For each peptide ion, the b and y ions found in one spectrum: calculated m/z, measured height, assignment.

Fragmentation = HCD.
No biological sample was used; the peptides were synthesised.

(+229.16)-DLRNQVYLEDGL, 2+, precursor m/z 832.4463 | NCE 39
132.102 0.20 y1+
189.123 0.22 y2+
345.197 0.61 b1+
458.281 0.16 b2+
478.280 0.76 b6++
559.811 1.00 b7++
614.382 0.09 b3+
616.353 0.35 b8++
680.875 0.36 b9++
728.425 0.11 b4+
738.388 0.66 b10++
766.899 0.09 b11++
856.484 0.13 b5+
955.552 0.17 b6+
1118.616 0.18 b7+
1231.700 0.06 b8+
1319.695 0.26 y11+

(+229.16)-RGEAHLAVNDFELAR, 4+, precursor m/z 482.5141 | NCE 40
175.119 0.17 y1+
246.156 0.08 y2+
260.815 0.03 b5+++
286.671 0.05 b3++
298.510 0.01 b6+++
322.190 0.09 b4++
359.240 0.15 y3+
390.719 1.00 b5++
447.261 0.25 b6++
482.780 0.21 b7++
488.283 0.16 y4+
532.314 0.02 b8++
572.335 0.04 b3+
589.336 0.01 b9++
635.351 0.10 y5+
643.372 0.08 b4+
646.849 0.02 b10++
750.378 0.04 y6+
780.431 0.08 b5+
864.421 0.04 y7+

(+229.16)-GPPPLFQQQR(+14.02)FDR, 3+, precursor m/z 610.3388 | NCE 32
175.119 1.00 y1+
219.111 0.03 y3++
287.192 0.82 b1+
290.146 0.06 y2+
384.244 0.54 b2+
432.228 0.07 y6++
437.214 0.10 y3+
481.297 0.03 b3+
496.257 0.04 y7++
569.791 0.09 y8++
578.350 0.06 b4+
674.860 0.08 y10++
691.434 0.58 b5+
696.901 0.06 b10++
723.386 0.08 y11++
771.912 0.43 y12++
827.949 0.71 b12++
966.561 0.04 b7+

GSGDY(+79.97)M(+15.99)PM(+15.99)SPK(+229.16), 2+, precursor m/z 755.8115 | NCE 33
145.061 0.01 b2+
317.109 0.04 b4+
376.276 0.12 y1+
402.728 0.24 y5++
473.328 0.67 y2+
476.246 0.08 y6++
560.139 0.11 b5+
560.361 0.42 y3+
707.174 0.16 b6+
707.396 0.06 y4+
804.449 1.00 y5+
951.262 0.02 b8+
951.484 0.07 y6+

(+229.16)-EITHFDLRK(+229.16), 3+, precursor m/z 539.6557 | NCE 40
266.692 0.03 y2++
323.234 1.00 y3++
355.705 0.06 b4++
359.213 0.28 b1+
376.276 0.29 y1+
380.748 0.01 y4++
429.240 0.01 b5++
454.282 0.02 y5++
472.297 0.19 b2+
486.753 0.12 b6++
522.811 0.04 y6++
573.345 0.38 b3+
621.346 0.02 b8++
629.877 0.05 y8++
645.461 0.06 y3+
710.403 0.11 b4+
760.488 0.01 y4+
857.472 0.03 b5+
907.556 0.03 y5+
972.499 0.22 b6+
1044.615 0.02 y6+
1085.583 0.01 b7+
1145.663 0.02 y7+

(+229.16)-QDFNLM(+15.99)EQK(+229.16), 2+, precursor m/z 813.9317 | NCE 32
358.229 0.43 b1+
376.276 0.37 y1+
473.256 1.00 b2+
504.334 0.41 y2+
620.324 0.21 b3+
633.377 0.27 y3+
734.367 0.45 b4+
780.412 0.07 y4+
847.451 0.32 b5+
893.496 0.04 y5+
994.487 0.05 b6+
1007.539 0.04 y6+
1123.529 0.05 b7+
1154.608 0.08 y7+
1251.588 0.05 b8+
1269.635 0.07 y8+

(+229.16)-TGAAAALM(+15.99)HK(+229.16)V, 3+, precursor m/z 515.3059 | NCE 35
306.705 0.47 y3++
331.218 0.03 b1+
380.223 0.15 y4++
388.239 0.02 b2+
436.765 0.05 y5++
459.276 0.08 b3+
472.283 0.03 y6++
475.344 0.72 y2+
507.802 0.01 y7++
530.314 0.30 b4+
535.287 0.04 b9++
601.351 0.62 b5+
607.350 0.01 y10++
612.403 0.66 y3+
672.388 1.00 b6+
759.438 0.10 y4+
785.472 0.35 b7+
872.523 0.02 y5+
932.507 0.08 b8+